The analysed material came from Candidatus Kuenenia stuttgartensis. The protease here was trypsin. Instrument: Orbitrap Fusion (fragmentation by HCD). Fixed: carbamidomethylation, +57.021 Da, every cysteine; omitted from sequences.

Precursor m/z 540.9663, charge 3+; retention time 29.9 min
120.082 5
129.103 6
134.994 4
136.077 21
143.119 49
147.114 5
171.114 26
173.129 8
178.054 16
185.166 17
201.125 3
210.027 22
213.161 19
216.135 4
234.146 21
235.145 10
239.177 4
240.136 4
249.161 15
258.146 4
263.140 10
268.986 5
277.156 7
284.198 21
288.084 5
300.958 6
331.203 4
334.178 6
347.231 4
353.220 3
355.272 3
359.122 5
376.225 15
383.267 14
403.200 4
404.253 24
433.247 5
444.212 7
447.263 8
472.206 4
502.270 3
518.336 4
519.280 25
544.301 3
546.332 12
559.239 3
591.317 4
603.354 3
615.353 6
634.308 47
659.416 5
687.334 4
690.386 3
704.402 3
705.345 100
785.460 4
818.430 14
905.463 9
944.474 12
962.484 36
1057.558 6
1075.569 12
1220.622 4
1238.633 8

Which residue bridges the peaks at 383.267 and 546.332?
Difference 163.065, in line with tyrosine (Y) (residue mass 163.063).

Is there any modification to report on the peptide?
No, none.

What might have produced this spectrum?
1. AVIVYLGSIADDGLSK, probability 0.99

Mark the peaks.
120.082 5 ?
129.103 6 y_1-H2O+
134.994 4 ?
136.077 21 Y immonium
143.119 49 a_2+
147.114 5 y_1+
171.114 26 b_2+
173.129 8 int SI-CO
178.054 16 ?
185.166 17 int VI-CO
201.125 3 int SI
210.027 22 ?
213.161 19 int VI
216.135 4 y_2-H2O+
234.146 21 y_2+
235.145 10 int VY-CO
239.177 4 ?
240.136 4 int LGS-H2O
249.161 15 int YL-CO
258.146 4 int LGS
263.140 10 int VY
268.986 5 ?
277.156 7 int YL
284.198 21 b_3+
288.084 5 int DDG
300.958 6 ?
331.203 4 ?
334.178 6 int YLG
347.231 4 y_3+
353.220 3 ?
355.272 3 a_4+
359.122 5 int ADDG
376.225 15 int IVY
383.267 14 b_4+
403.200 4 ?
404.253 24 y_4+
433.247 5 int VYLG
444.212 7 ?
447.263 8 ?
472.206 4 ?
502.270 3 ?
518.336 4 a_5+
519.280 25 y_5+
544.301 3 ?
546.332 12 b_5+
559.239 3 ?
591.317 4 ?
603.354 3 ?
615.353 6 ?
634.308 47 y_6+
659.416 5 b_6+
687.334 4 y_7-H2O+
690.386 3 ?
704.402 3 ?
705.345 100 y_7+
785.460 4 b_8-H2O+
818.430 14 y_8+
905.463 9 y_9+
944.474 12 y_10-H2O+
962.484 36 y_10+
1057.558 6 y_11-H2O+
1075.569 12 y_11+
1220.622 4 y_12-H2O+
1238.633 8 y_12+

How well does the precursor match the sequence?
The error is 0.0 ppm relative to the theoretical m/z of 540.9663.

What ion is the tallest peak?
The peak at m/z 705.345 belongs to y_7+, i.e. the last 7 residues (ADDGLSK), charge 1+.

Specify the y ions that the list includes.
y1, y2, y3, y4, y5, y6, y7, y8, y9, y10, y11 and y12.

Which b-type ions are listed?
b2, b3, b4, b5 and b6.